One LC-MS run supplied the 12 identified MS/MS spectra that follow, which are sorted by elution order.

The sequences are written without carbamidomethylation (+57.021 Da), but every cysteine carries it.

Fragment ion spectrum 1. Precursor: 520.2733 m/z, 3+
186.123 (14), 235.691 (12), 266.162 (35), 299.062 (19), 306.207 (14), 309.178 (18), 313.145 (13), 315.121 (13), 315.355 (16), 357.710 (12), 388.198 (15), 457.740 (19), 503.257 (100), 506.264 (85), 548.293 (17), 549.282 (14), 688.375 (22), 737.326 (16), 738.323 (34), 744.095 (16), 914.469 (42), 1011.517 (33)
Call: HKNPAPPEGKPSSGR - high, 90%
Marked peaks: 186.123 [internal GK], 266.162 [b2], 388.198 [y4-H2O], 457.740 [y9 2+], 503.257 [y5], 506.264 [y10 2+], 548.293 [b5], 688.375 [y7], 914.469 [y9], 1011.517 [y10]

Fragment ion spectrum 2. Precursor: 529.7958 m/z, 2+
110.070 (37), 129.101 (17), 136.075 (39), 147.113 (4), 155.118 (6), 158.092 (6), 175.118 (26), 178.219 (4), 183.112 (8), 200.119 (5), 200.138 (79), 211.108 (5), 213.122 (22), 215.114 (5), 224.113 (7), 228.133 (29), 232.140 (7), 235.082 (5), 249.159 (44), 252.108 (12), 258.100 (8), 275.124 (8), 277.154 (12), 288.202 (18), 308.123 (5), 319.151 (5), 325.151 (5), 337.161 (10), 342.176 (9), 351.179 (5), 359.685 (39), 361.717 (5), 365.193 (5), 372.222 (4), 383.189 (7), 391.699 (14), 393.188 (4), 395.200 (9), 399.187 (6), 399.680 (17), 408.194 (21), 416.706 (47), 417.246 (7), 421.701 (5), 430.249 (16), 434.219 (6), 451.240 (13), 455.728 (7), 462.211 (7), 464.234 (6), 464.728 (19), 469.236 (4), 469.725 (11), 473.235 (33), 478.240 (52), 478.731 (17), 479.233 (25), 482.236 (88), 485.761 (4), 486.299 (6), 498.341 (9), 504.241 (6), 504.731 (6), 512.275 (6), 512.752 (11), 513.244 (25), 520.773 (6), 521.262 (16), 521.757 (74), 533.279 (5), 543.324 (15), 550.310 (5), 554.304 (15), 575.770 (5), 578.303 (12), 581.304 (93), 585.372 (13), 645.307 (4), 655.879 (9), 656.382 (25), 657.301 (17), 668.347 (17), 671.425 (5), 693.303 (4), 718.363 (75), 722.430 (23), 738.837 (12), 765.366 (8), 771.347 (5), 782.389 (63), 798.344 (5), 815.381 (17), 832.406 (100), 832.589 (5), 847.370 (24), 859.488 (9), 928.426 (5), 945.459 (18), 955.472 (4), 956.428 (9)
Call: AQHHSPLLR - high, 90%
Marked peaks: 110.070 [immonium H], 158.092 [y1-NH3], 175.118 [y1], 288.202 [y2], 319.151 [b3-H2O], 337.161 [b3], 361.717 [y6 2+], 430.249 [y7 2+], 485.761 [y8-NH3 2+], 498.341 [y4], 585.372 [y5], 722.430 [y6], 859.488 [y7]
Likely interfering peptide: NLNHVSYGR/2 at m/z 530.27, with 228.133 [b2], 232.140 [y2], 342.176 [b3], 395.200 [y3], 479.233 [b4], 482.236 [y4], 578.303 [b5], 581.304 [y5], 718.363 [y6], 832.406 [y7]

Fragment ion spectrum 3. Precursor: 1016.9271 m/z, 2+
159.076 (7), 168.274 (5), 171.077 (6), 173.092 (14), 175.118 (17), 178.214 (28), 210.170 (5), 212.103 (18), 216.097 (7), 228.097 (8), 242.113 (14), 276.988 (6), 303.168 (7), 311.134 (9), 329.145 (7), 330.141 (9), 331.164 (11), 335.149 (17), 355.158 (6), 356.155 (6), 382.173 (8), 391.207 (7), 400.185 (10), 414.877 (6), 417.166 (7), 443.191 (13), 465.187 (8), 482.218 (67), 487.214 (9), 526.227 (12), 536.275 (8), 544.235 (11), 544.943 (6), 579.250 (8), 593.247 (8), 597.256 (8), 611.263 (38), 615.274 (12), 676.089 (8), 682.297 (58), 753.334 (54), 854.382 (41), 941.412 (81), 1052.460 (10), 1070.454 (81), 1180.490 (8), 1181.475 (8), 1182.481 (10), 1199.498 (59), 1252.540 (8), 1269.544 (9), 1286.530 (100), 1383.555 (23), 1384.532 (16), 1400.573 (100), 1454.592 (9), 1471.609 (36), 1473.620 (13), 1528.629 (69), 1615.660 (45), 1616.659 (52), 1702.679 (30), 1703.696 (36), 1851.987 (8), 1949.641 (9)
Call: ATGTSSGANSEESTAAEFCR - very high, 99%
Marked peaks: 159.076 [internal TG], 173.092 [b2], 175.118 [y1], 212.103 [b3-H2O], 216.097 [internal SGA], 303.168 [a4], 330.141 [internal SGAN], 331.164 [b4], 335.149 [y2], 400.185 [b5-H2O], 465.187 [y3-NH3], 482.218 [y3], 487.214 [b6-H2O], 544.235 [b7-H2O], 593.247 [y4-H2O], 611.263 [y4], 615.274 [b8-H2O], 682.297 [y5], 753.334 [y6], 854.382 [y7], 941.412 [y8], 1070.454 [y9], 1182.481 [y10-NH3], 1199.498 [y10], 1286.530 [y11], 1383.555 [y12-NH3], 1400.573 [y12], 1454.592 [y13-NH3], 1471.609 [y13], 1528.629 [y14], 1615.660 [y15], 1616.659 [y15 iso1]

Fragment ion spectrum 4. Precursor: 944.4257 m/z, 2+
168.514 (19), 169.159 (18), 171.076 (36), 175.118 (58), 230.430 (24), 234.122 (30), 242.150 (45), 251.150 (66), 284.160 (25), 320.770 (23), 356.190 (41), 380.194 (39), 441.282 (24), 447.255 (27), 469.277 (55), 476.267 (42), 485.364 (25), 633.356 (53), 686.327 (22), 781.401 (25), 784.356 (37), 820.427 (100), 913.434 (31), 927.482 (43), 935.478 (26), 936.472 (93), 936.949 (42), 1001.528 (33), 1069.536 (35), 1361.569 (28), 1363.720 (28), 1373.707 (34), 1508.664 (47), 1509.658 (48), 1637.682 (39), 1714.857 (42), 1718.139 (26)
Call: LHEFEEQCVQEHFR - high, 90%
Marked peaks: 175.118 [y1], 251.150 [b2], 380.194 [b3], 1361.569 [y10], 1508.664 [y11], 1509.658 [y11 iso1], 1637.682 [y12]

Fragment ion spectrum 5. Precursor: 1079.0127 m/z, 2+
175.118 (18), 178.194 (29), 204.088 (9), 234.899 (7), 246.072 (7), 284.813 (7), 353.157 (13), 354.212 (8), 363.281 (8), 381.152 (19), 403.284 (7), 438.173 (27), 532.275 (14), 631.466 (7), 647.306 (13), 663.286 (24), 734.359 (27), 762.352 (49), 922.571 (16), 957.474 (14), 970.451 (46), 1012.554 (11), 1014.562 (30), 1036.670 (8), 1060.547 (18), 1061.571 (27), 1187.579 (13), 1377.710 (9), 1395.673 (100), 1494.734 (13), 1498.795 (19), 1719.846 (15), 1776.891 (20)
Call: GGEHGPQVPLSQPPEDELDR - high, 90%
Marked peaks: 175.118 [y1], 353.157 [a4], 381.152 [b4], 438.173 [b5], 532.275 [y4], 647.306 [y5], 663.286 [b7], 734.359 [a8], 762.352 [b8], 957.474 [y17 2+], 970.451 [y8], 1187.579 [b12], 1395.673 [y12], 1494.734 [y13], 1719.846 [y15], 1776.891 [y16]

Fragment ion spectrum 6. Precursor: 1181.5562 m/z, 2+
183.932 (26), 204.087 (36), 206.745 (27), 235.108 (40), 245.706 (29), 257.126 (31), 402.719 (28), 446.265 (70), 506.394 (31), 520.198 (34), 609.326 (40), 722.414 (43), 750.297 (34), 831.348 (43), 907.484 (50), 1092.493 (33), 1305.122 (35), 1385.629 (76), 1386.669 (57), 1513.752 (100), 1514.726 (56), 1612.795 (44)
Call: DFQEETVKDYEAGQLYGLEK - high, 90%
Marked peaks: 235.108 [a2], 257.126 [internal AGQ], 446.265 [y4], 520.198 [b4], 609.326 [y5], 722.414 [y6], 750.297 [b6], 831.348 [b7-H2O], 907.484 [y8], 1092.493 [b9], 1513.752 [y13], 1612.795 [y14]

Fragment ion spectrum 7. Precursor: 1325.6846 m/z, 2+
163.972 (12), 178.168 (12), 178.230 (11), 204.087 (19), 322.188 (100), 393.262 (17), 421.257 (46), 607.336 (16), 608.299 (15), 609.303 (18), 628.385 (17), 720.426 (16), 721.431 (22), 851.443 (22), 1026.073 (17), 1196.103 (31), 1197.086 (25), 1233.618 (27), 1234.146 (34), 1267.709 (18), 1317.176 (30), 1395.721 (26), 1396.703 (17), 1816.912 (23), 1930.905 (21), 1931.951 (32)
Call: LAHVWLDEYKEQYFSLRPDLK - high, 90%
Marked peaks: 322.188 [b3], 393.262 [a4], 421.257 [b4], 607.336 [b5], 628.385 [y5], 720.426 [b6], 1196.103 [b19 2+], 1233.618 [y19 2+], 1317.176 [prec-NH3 2+], 1395.721 [y11]

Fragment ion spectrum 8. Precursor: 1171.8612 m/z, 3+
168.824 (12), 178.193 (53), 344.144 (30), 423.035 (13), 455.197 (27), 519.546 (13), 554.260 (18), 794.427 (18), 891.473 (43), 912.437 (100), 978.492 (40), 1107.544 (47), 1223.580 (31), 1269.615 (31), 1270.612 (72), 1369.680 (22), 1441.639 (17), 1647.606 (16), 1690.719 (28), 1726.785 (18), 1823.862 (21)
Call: IDDIYGDQHLVCTCPPMEVYESPFSEQKR - high, 90%
Marked peaks: 344.144 [b3], 455.197 [internal PPME], 794.427 [y6], 891.473 [y7], 912.437 [y15 2+], 978.492 [y8], 1107.544 [y9], 1269.615 [b11], 1270.612 [y10], 1369.680 [y11], 1690.719 [b14], 1726.785 [y14], 1823.862 [y15]

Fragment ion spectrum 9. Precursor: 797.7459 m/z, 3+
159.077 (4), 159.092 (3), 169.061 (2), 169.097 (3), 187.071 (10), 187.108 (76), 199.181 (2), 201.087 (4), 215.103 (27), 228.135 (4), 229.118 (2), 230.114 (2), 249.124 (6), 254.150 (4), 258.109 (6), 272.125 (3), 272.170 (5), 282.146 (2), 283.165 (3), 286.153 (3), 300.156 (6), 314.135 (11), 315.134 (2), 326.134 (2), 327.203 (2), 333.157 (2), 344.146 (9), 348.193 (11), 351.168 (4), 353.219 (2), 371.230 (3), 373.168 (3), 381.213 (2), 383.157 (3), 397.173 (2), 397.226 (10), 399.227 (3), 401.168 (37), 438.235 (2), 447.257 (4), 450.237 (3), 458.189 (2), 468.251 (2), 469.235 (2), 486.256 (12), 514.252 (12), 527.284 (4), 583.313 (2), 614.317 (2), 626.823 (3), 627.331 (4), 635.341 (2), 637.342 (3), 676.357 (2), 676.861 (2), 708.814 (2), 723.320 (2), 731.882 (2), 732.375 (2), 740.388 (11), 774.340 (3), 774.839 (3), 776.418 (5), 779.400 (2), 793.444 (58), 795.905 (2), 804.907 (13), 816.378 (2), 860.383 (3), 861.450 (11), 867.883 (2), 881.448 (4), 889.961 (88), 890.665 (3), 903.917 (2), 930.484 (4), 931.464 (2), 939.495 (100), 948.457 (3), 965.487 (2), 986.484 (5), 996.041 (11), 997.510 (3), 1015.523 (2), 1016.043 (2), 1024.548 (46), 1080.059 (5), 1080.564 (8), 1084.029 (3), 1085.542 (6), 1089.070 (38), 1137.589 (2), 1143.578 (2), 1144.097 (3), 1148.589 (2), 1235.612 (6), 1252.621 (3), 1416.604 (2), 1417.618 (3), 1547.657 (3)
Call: DVEGIVGLEQVSSLGDGPPGGRPR - very high, 99%
Marked peaks: 187.108 [a2], 215.103 [b2], 228.135 [internal QV], 229.118 [internal VE], 272.170 [y2], 282.146 [internal EGI-H2O], 300.156 [internal EGI], 326.134 [b3-H2O], 327.203 [internal GIVG], 344.146 [b3], 383.157 [b4-H2O], 397.226 [y8 2+], 399.227 [internal VEGI], 401.168 [b4], 486.256 [a5], 514.252 [b5], 583.313 [y12 2+], 626.823 [y13 2+], 676.357 [y14 2+], 676.861 [y14 2+ iso1], 740.388 [y15 2+], 776.418 [y8-NH3], 793.444 [y8], 795.905 [y16-H2O 2+], 804.907 [y16 2+], 861.450 [y17 2+], 881.448 [y18-NH3 2+], 889.961 [y18 2+], 930.484 [y19-H2O 2+], 939.495 [y19 2+], 948.457 [y10-NH3], 965.487 [y10], 996.041 [y20 2+], 1016.043 [y21-NH3 2+], 1024.548 [y21 2+], 1080.059 [y22-H2O 2+], 1080.564 [y22-NH3 2+], 1089.070 [y22 2+], 1148.589 [y12-NH3], 1235.612 [y13-NH3]
Likely interfering peptide: DAAEAEAWMGEQELHMMGQEK/3 at m/z 797.67, with 187.071 [b2], 258.109 [b3], 458.189 [b5], 723.320 [y6], 1547.657 [y13]

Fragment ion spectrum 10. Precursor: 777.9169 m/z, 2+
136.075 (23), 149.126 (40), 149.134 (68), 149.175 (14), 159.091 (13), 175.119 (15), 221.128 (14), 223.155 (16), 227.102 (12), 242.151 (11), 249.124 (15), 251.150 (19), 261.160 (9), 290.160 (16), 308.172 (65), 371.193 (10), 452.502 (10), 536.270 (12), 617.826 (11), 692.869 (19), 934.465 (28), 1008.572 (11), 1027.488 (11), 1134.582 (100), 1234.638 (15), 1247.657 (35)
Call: AVHISIMEGLESLR - high, 90%
Marked peaks: 175.119 [y1], 223.155 [internal HI-CO], 251.150 [internal HI], 290.160 [b3-H2O], 308.172 [b3], 692.869 [y12 2+], 934.465 [y8], 1134.582 [y10], 1247.657 [y11]

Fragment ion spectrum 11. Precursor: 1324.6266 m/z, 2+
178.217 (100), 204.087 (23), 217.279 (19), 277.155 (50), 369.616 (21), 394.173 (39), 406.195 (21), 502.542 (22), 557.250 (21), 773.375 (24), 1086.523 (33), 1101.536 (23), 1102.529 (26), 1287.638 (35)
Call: IYEAPDVMNLSQWSLQHEISCK - high, 90%
Marked peaks: 277.155 [b2], 394.173 [y3], 406.195 [b3], 773.375 [y6], 1086.523 [y18 2+], 1101.536 [y9], 1287.638 [y10]

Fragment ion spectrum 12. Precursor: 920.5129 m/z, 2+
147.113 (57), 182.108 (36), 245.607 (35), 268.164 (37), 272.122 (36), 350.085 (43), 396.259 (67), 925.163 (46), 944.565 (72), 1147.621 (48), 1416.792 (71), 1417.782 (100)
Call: GPLGVTEELHIISFTVK - high, 90%
Marked peaks: 147.113 [y1], 268.164 [b3], 944.565 [y8], 1416.792 [y12]

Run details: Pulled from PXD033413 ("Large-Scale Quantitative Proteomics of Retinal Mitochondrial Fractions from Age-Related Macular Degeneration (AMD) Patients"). The sample analysed here came from Homo sapiens. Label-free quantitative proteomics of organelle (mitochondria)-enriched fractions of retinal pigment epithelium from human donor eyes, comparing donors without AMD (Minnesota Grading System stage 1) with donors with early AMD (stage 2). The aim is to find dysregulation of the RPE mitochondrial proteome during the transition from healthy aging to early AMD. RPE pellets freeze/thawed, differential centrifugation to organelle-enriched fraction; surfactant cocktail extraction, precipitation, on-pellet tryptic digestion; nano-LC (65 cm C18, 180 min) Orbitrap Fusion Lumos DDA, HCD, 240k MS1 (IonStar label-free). Experimental condition: material: retinal pigment epithelium, organelle-enriched fraction; clinical group: no AMD (Minnesota Grading System stage 1). Protease used: trypsin. Acquisition instrument: Orbitrap Fusion Lumos.